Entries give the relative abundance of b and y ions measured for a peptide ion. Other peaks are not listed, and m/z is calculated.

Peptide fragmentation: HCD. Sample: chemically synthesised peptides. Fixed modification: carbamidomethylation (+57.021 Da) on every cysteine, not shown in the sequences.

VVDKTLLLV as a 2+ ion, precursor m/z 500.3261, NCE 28
MZ=118.086 | intensity=39 | id=y_1; MZ=199.144 | intensity=21 | id=b_2; MZ=231.170 | intensity=37 | id=y_2; MZ=314.171 | intensity=3 | id=b_3; MZ=385.245 | intensity=7 | id=b_7²⁺; MZ=442.266 | intensity=3 | id=b_4; MZ=656.398 | intensity=24 | id=b_6; MZ=686.481 | intensity=3 | id=y_6; MZ=769.482 | intensity=100 | id=b_7; MZ=801.508 | intensity=48 | id=y_7
MZ=882.566 | intensity=33 | id=b_8; MZ=900.576 | intensity=11 | id=y_8

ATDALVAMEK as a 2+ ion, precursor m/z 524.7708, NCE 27
MZ=147.113 | intensity=36 | id=y_1; MZ=173.092 | intensity=47 | id=b_2; MZ=276.155 | intensity=6 | id=y_2; MZ=288.119 | intensity=24 | id=b_3; MZ=359.156 | intensity=15 | id=b_4; MZ=407.196 | intensity=10 | id=y_3; MZ=472.240 | intensity=9 | id=b_5; MZ=478.233 | intensity=27 | id=y_4; MZ=577.301 | intensity=50 | id=y_5; MZ=690.385 | intensity=56 | id=y_6
MZ=761.423 | intensity=29 | id=y_7; MZ=876.450 | intensity=100 | id=y_8; MZ=977.497 | intensity=8 | id=y_9

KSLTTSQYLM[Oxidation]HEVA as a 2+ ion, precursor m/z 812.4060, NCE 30
MZ=216.134 | intensity=11 | id=b_2; MZ=329.218 | intensity=11 | id=b_3; MZ=430.266 | intensity=5 | id=b_4; MZ=455.225 | intensity=34 | id=y_4; MZ=602.260 | intensity=11 | id=y_5; MZ=618.346 | intensity=7 | id=b_6; MZ=653.827 | intensity=33 | id=b_11²⁺; MZ=704.842 | intensity=13 | id=y_12²⁺; MZ=718.348 | intensity=100 | id=b_12²⁺; MZ=746.404 | intensity=9 | id=b_7
MZ=767.882 | intensity=39 | id=b_13²⁺; MZ=878.408 | intensity=10 | id=y_7; MZ=909.468 | intensity=8 | id=b_8; MZ=1022.552 | intensity=13 | id=b_9; MZ=1093.498 | intensity=7 | id=y_9; MZ=1169.587 | intensity=20 | id=b_10; MZ=1194.546 | intensity=6 | id=y_10; MZ=1295.594 | intensity=10 | id=y_11

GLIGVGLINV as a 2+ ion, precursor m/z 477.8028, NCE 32
MZ=118.086 | intensity=62 | id=y_1; MZ=171.113 | intensity=66 | id=b_2; MZ=232.129 | intensity=100 | id=y_2; MZ=284.197 | intensity=45 | id=b_3; MZ=341.218 | intensity=57 | id=b_4; MZ=345.213 | intensity=27 | id=y_3; MZ=440.287 | intensity=73 | id=b_5; MZ=497.308 | intensity=50 | id=b_6; MZ=610.392 | intensity=38 | id=b_7

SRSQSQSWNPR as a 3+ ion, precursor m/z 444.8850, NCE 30
MZ=136.589 | intensity=1 | id=y_2²⁺; MZ=166.090 | intensity=1 | id=b_3²⁺; MZ=175.119 | intensity=14 | id=y_1; MZ=230.119 | intensity=4 | id=b_4²⁺; MZ=244.140 | intensity=8 | id=b_2; MZ=272.172 | intensity=44 | id=y_2; MZ=273.635 | intensity=10 | id=b_5²⁺; MZ=286.651 | intensity=2 | id=y_4²⁺; MZ=331.172 | intensity=7 | id=b_3; MZ=381.180 | intensity=2 | id=b_7²⁺
MZ=386.215 | intensity=50 | id=y_3; MZ=459.231 | intensity=45 | id=b_4; MZ=546.263 | intensity=26 | id=b_5; MZ=572.294 | intensity=55 | id=y_4; MZ=659.326 | intensity=100 | id=y_5; MZ=674.322 | intensity=21 | id=b_6; MZ=761.354 | intensity=12 | id=b_7; MZ=787.385 | intensity=8 | id=y_6; MZ=874.417 | intensity=3 | id=y_7

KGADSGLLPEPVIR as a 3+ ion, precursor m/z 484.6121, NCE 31
MZ=175.119 | intensity=6 | id=y_1; MZ=242.666 | intensity=9 | id=y_4²⁺; MZ=257.161 | intensity=1 | id=b_3; MZ=288.203 | intensity=3 | id=y_2; MZ=315.166 | intensity=1 | id=b_7²⁺; MZ=355.713 | intensity=29 | id=y_6²⁺; MZ=372.188 | intensity=4 | id=b_4; MZ=387.271 | intensity=2 | id=y_3; MZ=412.255 | intensity=2 | id=y_7²⁺; MZ=420.235 | intensity=1 | id=b_9²⁺
MZ=459.220 | intensity=2 | id=b_5; MZ=484.324 | intensity=100 | id=y_4; MZ=516.241 | intensity=14 | id=b_6; MZ=613.367 | intensity=9 | id=y_5; MZ=629.325 | intensity=71 | id=b_7; MZ=633.856 | intensity=1 | id=y_12²⁺; MZ=710.420 | intensity=81 | id=y_6; MZ=742.409 | intensity=33 | id=b_8; MZ=823.504 | intensity=1 | id=y_7; MZ=968.505 | intensity=1 | id=b_10

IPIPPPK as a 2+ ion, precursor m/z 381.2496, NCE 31
MZ=147.113 | intensity=4 | id=y_1; MZ=211.144 | intensity=26 | id=b_2; MZ=219.639 | intensity=7 | id=y_4²⁺; MZ=244.166 | intensity=9 | id=y_2; MZ=324.228 | intensity=1 | id=b_3; MZ=324.708 | intensity=11 | id=y_6²⁺; MZ=341.218 | intensity=23 | id=y_3; MZ=421.281 | intensity=1 | id=b_4; MZ=438.271 | intensity=100 | id=y_4; MZ=518.334 | intensity=1 | id=b_5
MZ=551.355 | intensity=5 | id=y_5; MZ=648.408 | intensity=6 | id=y_6

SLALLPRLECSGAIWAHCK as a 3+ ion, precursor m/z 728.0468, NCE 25
MZ=147.113 | intensity=10 | id=y_1; MZ=201.123 | intensity=34 | id=b_2; MZ=272.160 | intensity=24 | id=b_3; MZ=307.143 | intensity=6 | id=y_2; MZ=385.245 | intensity=14 | id=b_4; MZ=498.329 | intensity=4 | id=b_5; MZ=701.319 | intensity=12 | id=y_5; MZ=814.403 | intensity=5 | id=y_6; MZ=834.451 | intensity=5 | id=b_15²⁺; MZ=842.906 | intensity=85 | id=y_14²⁺
MZ=899.448 | intensity=48 | id=y_15²⁺; MZ=938.499 | intensity=6 | id=b_17²⁺; MZ=942.461 | intensity=5 | id=y_8; MZ=955.990 | intensity=44 | id=y_16²⁺; MZ=991.509 | intensity=100 | id=y_17²⁺; MZ=1029.493 | intensity=5 | id=y_9; MZ=1189.524 | intensity=4 | id=y_10

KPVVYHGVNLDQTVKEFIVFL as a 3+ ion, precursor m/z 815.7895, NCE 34
MZ=132.102 | intensity=20 | id=y_1; MZ=226.155 | intensity=5 | id=b_2; MZ=279.170 | intensity=100 | id=y_2; MZ=325.223 | intensity=8 | id=b_3; MZ=362.711 | intensity=4 | id=b_6²⁺; MZ=378.239 | intensity=3 | id=y_3; MZ=391.221 | intensity=11 | id=b_7²⁺; MZ=424.292 | intensity=11 | id=b_4; MZ=440.756 | intensity=5 | id=b_8²⁺; MZ=497.777 | intensity=15 | id=b_9²⁺
MZ=554.319 | intensity=6 | id=b_10²⁺; MZ=587.355 | intensity=10 | id=b_5; MZ=611.833 | intensity=14 | id=b_11²⁺; MZ=675.862 | intensity=10 | id=b_12²⁺; MZ=724.414 | intensity=12 | id=b_6; MZ=726.386 | intensity=18 | id=b_13²⁺; MZ=775.920 | intensity=13 | id=b_14²⁺; MZ=781.436 | intensity=3 | id=b_7; MZ=839.967 | intensity=3 | id=b_15²⁺; MZ=880.504 | intensity=6 | id=b_8
MZ=904.489 | intensity=12 | id=b_16²⁺; MZ=978.023 | intensity=13 | id=b_17²⁺; MZ=994.547 | intensity=3 | id=b_9; MZ=1011.538 | intensity=1 | id=y_17²⁺; MZ=1034.565 | intensity=11 | id=b_18²⁺; MZ=1084.099 | intensity=6 | id=b_19²⁺; MZ=1107.631 | intensity=3 | id=b_10; MZ=1222.658 | intensity=6 | id=b_11; MZ=1350.716 | intensity=2 | id=b_12

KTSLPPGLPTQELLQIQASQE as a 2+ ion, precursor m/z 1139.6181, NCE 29
MZ=148.060 | intensity=1 | id=y_1; MZ=230.150 | intensity=8 | id=b_2; MZ=276.119 | intensity=27 | id=y_2; MZ=317.182 | intensity=5 | id=b_3; MZ=363.151 | intensity=26 | id=y_3; MZ=430.266 | intensity=100 | id=b_4; MZ=434.188 | intensity=19 | id=y_4; MZ=527.319 | intensity=9 | id=b_5; MZ=562.247 | intensity=50 | id=y_5; MZ=624.372 | intensity=2 | id=b_6
MZ=625.343 | intensity=14 | id=b_12²⁺; MZ=675.331 | intensity=20 | id=y_6; MZ=681.393 | intensity=9 | id=b_7; MZ=681.885 | intensity=19 | id=b_13²⁺; MZ=738.427 | intensity=12 | id=b_14²⁺; MZ=794.477 | intensity=91 | id=b_8; MZ=802.456 | intensity=25 | id=b_15²⁺; MZ=803.389 | intensity=12 | id=y_7; MZ=858.998 | intensity=20 | id=b_16²⁺; MZ=891.530 | intensity=3 | id=b_9
MZ=916.473 | intensity=7 | id=y_8; MZ=923.028 | intensity=7 | id=b_17²⁺; MZ=958.546 | intensity=29 | id=b_18²⁺; MZ=992.578 | intensity=6 | id=b_10; MZ=1002.062 | intensity=6 | id=b_19²⁺; MZ=1120.636 | intensity=8 | id=b_11; MZ=1249.679 | intensity=12 | id=b_12; MZ=1362.763 | intensity=13 | id=b_13; MZ=1475.847 | intensity=12 | id=b_14; MZ=1484.759 | intensity=5 | id=y_13
MZ=1603.905 | intensity=4 | id=b_15

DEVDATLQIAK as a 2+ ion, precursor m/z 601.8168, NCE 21
MZ=147.113 | intensity=7 | id=y_1; MZ=218.150 | intensity=10 | id=y_2; MZ=245.077 | intensity=100 | id=b_2; MZ=331.234 | intensity=8 | id=y_3; MZ=344.145 | intensity=29 | id=b_3; MZ=372.734 | intensity=1 | id=y_7²⁺; MZ=459.172 | intensity=11 | id=b_4; MZ=459.293 | intensity=10 | id=y_4; MZ=479.782 | intensity=24 | id=y_9²⁺; MZ=530.209 | intensity=8 | id=b_5
MZ=544.303 | intensity=1 | id=y_10²⁺; MZ=572.377 | intensity=13 | id=y_5; MZ=631.257 | intensity=5 | id=b_6; MZ=673.424 | intensity=25 | id=y_6; MZ=744.341 | intensity=1 | id=b_7; MZ=744.461 | intensity=24 | id=y_7; MZ=859.488 | intensity=87 | id=y_8; MZ=872.400 | intensity=2 | id=b_8; MZ=958.557 | intensity=47 | id=y_9; MZ=985.484 | intensity=4 | id=b_9
MZ=1056.521 | intensity=3 | id=b_10